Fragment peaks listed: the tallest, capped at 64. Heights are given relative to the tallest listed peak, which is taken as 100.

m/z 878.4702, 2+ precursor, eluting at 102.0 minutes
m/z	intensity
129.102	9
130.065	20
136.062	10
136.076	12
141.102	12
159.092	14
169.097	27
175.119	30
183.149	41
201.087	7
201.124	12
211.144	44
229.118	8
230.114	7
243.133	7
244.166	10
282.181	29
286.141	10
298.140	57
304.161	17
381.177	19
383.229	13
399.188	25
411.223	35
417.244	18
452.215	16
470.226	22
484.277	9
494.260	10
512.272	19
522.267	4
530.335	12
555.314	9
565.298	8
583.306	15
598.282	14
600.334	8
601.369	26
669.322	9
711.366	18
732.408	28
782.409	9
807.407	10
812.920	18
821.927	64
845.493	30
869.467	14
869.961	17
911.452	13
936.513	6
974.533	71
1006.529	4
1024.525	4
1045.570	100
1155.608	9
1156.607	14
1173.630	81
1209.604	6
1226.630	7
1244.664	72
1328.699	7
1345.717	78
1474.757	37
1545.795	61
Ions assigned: 175.119 is y1 | 304.161 is y2 | 417.244 is y3 | 530.335 is y4 | 601.369 is y5 | 732.408 is y6 | 845.493 is y7 | 974.533 is y8 | 1045.570 is y9 | 1173.630 is y10 | 1244.664 is y11 | 1345.717 is y12 | 1474.757 is y13 | 1545.795 is y14 | 821.927 is y15++ | 211.144 is b2 | 282.181 is b3 | 411.223 is b4 | 512.272 is b5 | 583.306 is b6 | 711.366 is b7 | 782.409 is b8 | 911.452 is b9 | 1024.525 is b10 | 1155.608 is y10-H2O | 1156.607 is y10-NH3 | 1328.699 is y12-NH3 | 812.920 is y15-H2O++ | 494.260 is b5-H2O | 565.298 is b6-H2O | 1006.529 is b10-H2O | 183.149 is a2 | 383.229 is a4 | 484.277 is a5 | 555.314 is a6 | 869.467 is parent-H2O++ | 869.961 is parent-NH3++ | 141.102 is int PA-CO | 169.097 is int PA | 201.087 is int AE | 243.133 is int EL | 298.140 is int PAE | 399.188 is int PAET | 470.226 is int PAETA | 598.282 is int PAETAQ
Peptide call: LPAETAQAELMALIER [high]
Elemental formula: C76H130N20O25S; Calculated monoisotopic mass: 1754.9237 Da; Error: +1.2 ppm; Cleavages seen: 15 of 15

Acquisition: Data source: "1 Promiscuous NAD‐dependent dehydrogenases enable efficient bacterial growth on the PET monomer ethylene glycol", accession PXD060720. The sample analysed here came from Paracoccus denitrificans SD1. Sample conditions: material: cells. The protease here was trypsin. The instrument was Orbitrap Exploris 480, and the fragmentation method was HCD.